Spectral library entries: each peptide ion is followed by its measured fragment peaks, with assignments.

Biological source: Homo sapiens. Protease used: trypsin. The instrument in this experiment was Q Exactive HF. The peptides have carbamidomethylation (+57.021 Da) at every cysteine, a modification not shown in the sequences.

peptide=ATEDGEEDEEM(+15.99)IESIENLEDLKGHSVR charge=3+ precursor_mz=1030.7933
peak_mz=110.071; relInt=31; ann=H immonium
peak_mz=120.080; relInt=58
peak_mz=129.102; relInt=100
peak_mz=136.076; relInt=51
peak_mz=138.055; relInt=37
peak_mz=145.097; relInt=46; ann=a2
peak_mz=147.112; relInt=53
peak_mz=155.081; relInt=69; ann=b2-18
peak_mz=173.092; relInt=74; ann=b2
peak_mz=175.119; relInt=89; ann=y1
peak_mz=187.072; relInt=31; ann=internal-GE
peak_mz=200.103; relInt=29
peak_mz=204.087; relInt=32
peak_mz=244.166; relInt=31
peak_mz=284.126; relInt=37; ann=b3-18
peak_mz=337.151; relInt=50
peak_mz=343.210; relInt=34; ann=y3-18
peak_mz=361.221; relInt=28; ann=y3
peak_mz=555.300; relInt=82; ann=y5
peak_mz=683.391; relInt=37; ann=y6
peak_mz=698.864; relInt=30; ann=y12^2
peak_mz=796.494; relInt=53
peak_mz=798.916; relInt=75; ann=y14^2
peak_mz=805.440; relInt=27
peak_mz=862.448; relInt=52
peak_mz=863.443; relInt=83; ann=y15^2
peak_mz=911.499; relInt=27; ann=y8
peak_mz=919.988; relInt=42; ann=y16^2
peak_mz=923.426; relInt=32
peak_mz=945.468; relInt=49
peak_mz=961.491; relInt=33
peak_mz=993.503; relInt=47; ann=y17^2
peak_mz=994.469; relInt=76
peak_mz=995.458; relInt=33
peak_mz=998.505; relInt=48
peak_mz=1012.515; relInt=34
peak_mz=1013.487; relInt=38
peak_mz=1021.463; relInt=29
peak_mz=1040.548; relInt=53; ann=y9
peak_mz=1058.024; relInt=39; ann=y18^2
peak_mz=1089.538; relInt=48
peak_mz=1090.553; relInt=51; ann=y19-64^2
peak_mz=1122.543; relInt=58; ann=y19^2
peak_mz=1153.623; relInt=27; ann=y10
peak_mz=1160.540; relInt=65
peak_mz=1164.583; relInt=66
peak_mz=1180.066; relInt=48; ann=y20^2
peak_mz=1212.587; relInt=39; ann=y21-64^2
peak_mz=1235.575; relInt=38; ann=y21-18^2
peak_mz=1244.583; relInt=51; ann=y21^2
peak_mz=1267.687; relInt=52; ann=y11
peak_mz=1268.635; relInt=28
peak_mz=1305.616; relInt=28; ann=y23-64^2
peak_mz=1319.654; relInt=34
peak_mz=1328.625; relInt=36; ann=y23-18^2
peak_mz=1337.632; relInt=37; ann=y23^2
peak_mz=1338.115; relInt=60
peak_mz=1363.629; relInt=47
peak_mz=1379.673; relInt=27; ann=y12-17
peak_mz=1386.626; relInt=28; ann=y24-17^2
peak_mz=1395.128; relInt=36; ann=y24^2
peak_mz=1396.719; relInt=61; ann=y12
peak_mz=1596.857; relInt=28; ann=y14
peak_mz=1725.878; relInt=29; ann=y15
Estimated probability: 99%